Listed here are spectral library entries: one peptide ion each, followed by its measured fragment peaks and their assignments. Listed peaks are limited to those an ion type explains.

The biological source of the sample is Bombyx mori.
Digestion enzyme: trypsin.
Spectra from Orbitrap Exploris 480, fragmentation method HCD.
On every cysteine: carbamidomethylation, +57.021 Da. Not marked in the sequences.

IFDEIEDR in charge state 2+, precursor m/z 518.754
120.082 100 imm. F
158.094 6 y1-NH3+
175.120 42 y1+
215.141 4 EI-CO internal
233.167 17 a2+
235.109 10 FD-CO internal
243.137 3 EI internal
261.162 3 b2+
263.105 4 FD internal
290.149 6 y2+
392.147 3 FDE internal
419.191 4 y3+
532.277 8 y4+
661.320 13 y5+
776.347 34 y6+
923.418 21 y7+
Probability: 99%